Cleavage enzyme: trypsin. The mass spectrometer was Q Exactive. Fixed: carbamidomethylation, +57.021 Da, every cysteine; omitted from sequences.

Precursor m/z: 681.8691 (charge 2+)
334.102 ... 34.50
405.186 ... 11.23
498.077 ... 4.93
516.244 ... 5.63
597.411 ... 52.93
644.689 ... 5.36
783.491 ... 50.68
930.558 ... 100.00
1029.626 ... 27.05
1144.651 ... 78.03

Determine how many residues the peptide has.
The peptide is 11 residues long.

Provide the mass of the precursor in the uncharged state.
A neutral mass of 1361.724 Da follows from (m/z − 1.00728) × 2.

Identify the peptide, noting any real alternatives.
AM(ox)DVFWPLLVR (confidence 99%)

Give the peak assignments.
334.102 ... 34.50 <?>
405.186 ... 11.23 <?>
498.077 ... 4.93 <?>
516.244 ... 5.63 <b5-CH4SO>
597.411 ... 52.93 <y5>
644.689 ... 5.36 <?>
783.491 ... 50.68 <y6>
930.558 ... 100.00 <y7>
1029.626 ... 27.05 <y8>
1144.651 ... 78.03 <y9>